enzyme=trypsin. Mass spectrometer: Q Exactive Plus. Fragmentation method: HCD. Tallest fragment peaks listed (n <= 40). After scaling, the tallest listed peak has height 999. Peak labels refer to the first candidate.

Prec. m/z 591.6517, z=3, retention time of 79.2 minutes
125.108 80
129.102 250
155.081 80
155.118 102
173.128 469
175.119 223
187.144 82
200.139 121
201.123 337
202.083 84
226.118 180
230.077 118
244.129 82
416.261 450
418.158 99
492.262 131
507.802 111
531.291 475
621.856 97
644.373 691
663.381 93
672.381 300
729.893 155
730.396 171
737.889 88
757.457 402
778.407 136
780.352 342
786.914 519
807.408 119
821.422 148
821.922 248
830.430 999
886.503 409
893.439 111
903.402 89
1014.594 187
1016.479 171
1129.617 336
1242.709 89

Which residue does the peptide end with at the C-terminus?
Arginine, i.e. R.

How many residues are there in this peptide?
15 residues long.

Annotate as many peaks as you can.
175.119 (y1 +R), 416.261 (y3 +QI), 531.291 (y4 +D), 644.373 (y5 +L), 757.457 (y6 +I), 886.503 (y7 +E), 1014.594 (y8 +K), 507.802 (y8^2), 1129.617 (y9 +D), 1242.709 (y10 +L), 621.856 (y10^2), 672.381 (y11^2 +T), 729.893 (y12^2 +D), 786.914 (y13^2 +N), 830.430 (y14^2 +S), 201.123 (b2 +LS), 663.381 (y11-18^2), 778.407 (y13-17^2), 821.422 (y14-18^2), 821.922 (y14-17^2), 173.128 (a2), 202.083 (int. SN), 230.077 (int. ND), 244.129 (int. DK), 418.158 (int. SNDT), 730.396 (y12^2+i)

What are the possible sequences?
LSNDTLDKEILDQIR (prob. 0.99)

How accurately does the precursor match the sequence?
Theory gives m/z 591.6511; the error is then +0.9 ppm.

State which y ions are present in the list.
y1, y3, y4, y5, y6, y7, y8, y9, y10, y11, y12, y13 and y14.

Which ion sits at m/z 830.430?
Peak at m/z 830.430, assigned y14^2: the last 14 residues (SNDTLDKEILDQIR), charge 2+.

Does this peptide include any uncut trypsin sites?
1: after K8.